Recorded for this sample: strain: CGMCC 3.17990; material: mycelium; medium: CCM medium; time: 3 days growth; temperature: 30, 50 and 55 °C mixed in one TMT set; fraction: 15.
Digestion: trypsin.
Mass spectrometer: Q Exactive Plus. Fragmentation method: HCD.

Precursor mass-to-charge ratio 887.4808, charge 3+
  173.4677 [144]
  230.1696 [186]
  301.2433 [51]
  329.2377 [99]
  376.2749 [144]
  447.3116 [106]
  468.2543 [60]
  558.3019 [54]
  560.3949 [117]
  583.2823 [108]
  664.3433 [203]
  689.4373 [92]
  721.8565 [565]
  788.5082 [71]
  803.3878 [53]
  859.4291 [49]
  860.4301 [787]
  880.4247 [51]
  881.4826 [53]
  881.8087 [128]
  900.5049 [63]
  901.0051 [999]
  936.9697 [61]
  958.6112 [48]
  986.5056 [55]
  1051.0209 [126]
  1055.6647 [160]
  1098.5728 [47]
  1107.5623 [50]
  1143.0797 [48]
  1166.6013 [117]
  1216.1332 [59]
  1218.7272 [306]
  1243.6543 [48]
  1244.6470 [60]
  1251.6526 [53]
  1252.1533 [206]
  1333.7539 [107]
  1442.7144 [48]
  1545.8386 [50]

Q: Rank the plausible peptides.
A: [TMT6plex]-VSNNTDVRPDDYPGLVELAK[TMT6plex]
P(correct): 0.99

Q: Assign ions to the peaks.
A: 376.2749 -> y(1), 447.3116 -> y(2), 560.3949 -> y(3), 689.4373 -> y(4), 788.5082 -> y(5), 958.6112 -> y(7), 1055.6647 -> y(8), 1218.7272 -> y(9), 1333.7539 -> y(10), 1545.8386 -> y(12), 901.0051 -> y(14)++, 1166.6013 -> y(19)++, 329.2377 -> b(1), 860.4301 -> b(6), 558.3019 -> b(8)++, 664.3433 -> b(10)++, 1442.7144 -> b(11), 721.8565 -> b(11)++, 803.3878 -> b(12)++, 880.4247 -> b(14)++, 936.9697 -> b(15)++, 986.5056 -> b(16)++, 1051.0209 -> b(17)++, 1107.5623 -> b(18)++, 1143.0797 -> b(19)++, 1098.5728 -> b(8)-NH3, 301.2433 -> a(1), 881.4826 -> parent-H2O+++, 881.8087 -> parent-NH3+++, 468.2543 -> DVRP internal, 230.1696 -> whole tag

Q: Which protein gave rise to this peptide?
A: Putative bifunctional purine biosynthetic protein (CTHT_0070180, G0SHI9, Chaetomium thermophilum), residues 45 to 64.

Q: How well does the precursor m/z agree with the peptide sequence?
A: The m/z calculates to 887.4814, so the error is -0.6 ppm.

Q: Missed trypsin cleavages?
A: Zero missed sites.

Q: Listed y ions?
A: y1, y2, y3, y4, y5, y7, y8, y9, y10, y12, y14 and y19.